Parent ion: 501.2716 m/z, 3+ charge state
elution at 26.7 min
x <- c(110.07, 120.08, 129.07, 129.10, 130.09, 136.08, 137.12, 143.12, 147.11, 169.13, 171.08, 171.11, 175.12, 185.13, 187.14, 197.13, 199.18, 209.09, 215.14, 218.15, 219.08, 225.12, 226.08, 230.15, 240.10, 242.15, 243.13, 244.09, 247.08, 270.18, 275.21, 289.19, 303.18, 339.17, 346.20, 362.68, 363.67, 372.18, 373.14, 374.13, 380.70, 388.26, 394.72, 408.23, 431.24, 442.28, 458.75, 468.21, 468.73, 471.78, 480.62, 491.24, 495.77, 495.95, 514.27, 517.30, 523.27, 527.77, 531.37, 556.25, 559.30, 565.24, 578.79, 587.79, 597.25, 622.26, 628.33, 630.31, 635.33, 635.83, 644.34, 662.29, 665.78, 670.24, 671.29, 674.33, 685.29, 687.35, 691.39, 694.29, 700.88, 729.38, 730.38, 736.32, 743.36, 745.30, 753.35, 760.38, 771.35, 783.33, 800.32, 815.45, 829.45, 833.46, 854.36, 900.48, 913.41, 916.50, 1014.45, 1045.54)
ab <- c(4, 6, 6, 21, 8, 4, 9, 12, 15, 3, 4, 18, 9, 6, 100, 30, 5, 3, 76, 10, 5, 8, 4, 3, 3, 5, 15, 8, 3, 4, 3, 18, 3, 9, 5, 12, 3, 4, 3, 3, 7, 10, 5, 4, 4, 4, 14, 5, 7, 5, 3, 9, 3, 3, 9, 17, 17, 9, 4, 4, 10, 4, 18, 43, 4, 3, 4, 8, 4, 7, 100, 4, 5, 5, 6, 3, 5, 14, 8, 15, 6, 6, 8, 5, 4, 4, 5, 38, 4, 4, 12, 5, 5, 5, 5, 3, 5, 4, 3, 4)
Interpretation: TLIEETKQQQQR 99%
PTMs: none; Elemental formula: C62H108N20O23; Calculated monoisotopic mass: 1500.7896 Da; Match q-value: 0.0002; Taxon: Drosophila melanogaster
Fragment assignments: 175.12 -> y1; 187.14 -> a2; 197.13 -> b2-H2O; 215.14 -> b2; 225.12 -> internal-IE-H2O; 230.15 -> internal-TK; 243.13 -> internal-IE; 303.18 -> y2; 372.18 -> internal-IEE; 408.23 -> b7^2; 431.24 -> y3; 458.75 -> y7^2; 514.27 -> y8-H2O^2; 523.27 -> y8^2; 527.77 -> b9-NH3^2; 559.30 -> y4; 578.79 -> y9-H2O^2; 587.79 -> y9^2; 635.33 -> y10-H2O^2; 635.83 -> y10-NH3^2; 644.34 -> y10^2; 687.35 -> b6; 700.88 -> y11^2; 815.45 -> b7; 916.50 -> y7; 1045.54 -> y8

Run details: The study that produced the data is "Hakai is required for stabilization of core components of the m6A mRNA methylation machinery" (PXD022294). The sample analysed here came from Drosophila melanogaster. Sample details: strain: S2R+; material: cells; silac mix: Hakai knockdown (heavy) vs lacZ control knockdown (light), forward. Protease for the digest: trypsin. Spectra were recorded on Q Exactive Plus using HCD fragmentation.